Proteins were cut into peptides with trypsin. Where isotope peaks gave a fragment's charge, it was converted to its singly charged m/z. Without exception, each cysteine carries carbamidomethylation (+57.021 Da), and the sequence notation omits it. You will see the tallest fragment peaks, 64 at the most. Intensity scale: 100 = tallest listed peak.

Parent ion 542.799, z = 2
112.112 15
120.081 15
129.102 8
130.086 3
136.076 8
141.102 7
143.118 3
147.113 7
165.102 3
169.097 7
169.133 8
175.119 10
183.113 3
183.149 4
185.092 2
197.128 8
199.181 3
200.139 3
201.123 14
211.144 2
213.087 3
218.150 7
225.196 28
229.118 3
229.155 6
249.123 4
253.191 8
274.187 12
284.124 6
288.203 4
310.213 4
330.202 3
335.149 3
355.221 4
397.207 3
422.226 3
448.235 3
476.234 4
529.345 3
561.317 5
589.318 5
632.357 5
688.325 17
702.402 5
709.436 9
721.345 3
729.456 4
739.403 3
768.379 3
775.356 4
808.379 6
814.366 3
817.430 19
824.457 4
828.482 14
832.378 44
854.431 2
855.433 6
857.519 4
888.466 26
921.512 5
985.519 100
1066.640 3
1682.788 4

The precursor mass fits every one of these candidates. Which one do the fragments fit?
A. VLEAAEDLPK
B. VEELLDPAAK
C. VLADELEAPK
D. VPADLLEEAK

(D)
Matched b and y ions: 2 for A, 4 for B, 2 for C and 9 for D.

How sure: 0.99
Peak labels: 147.113 = y(1), 218.150 = y(2), 476.234 = y(4), 589.318 = y(5), 702.402 = y(6), 817.430 = y(7), 888.466 = y(8), 985.519 = y(9), 197.128 = b(2), 129.102 = y(1)-H2O, 130.086 = y(1)-NH3, 200.139 = y(2)-H2O, 201.123 = y(2)-NH3, 169.133 = a(2), 284.124 = internal PAD, 397.207 = internal PADL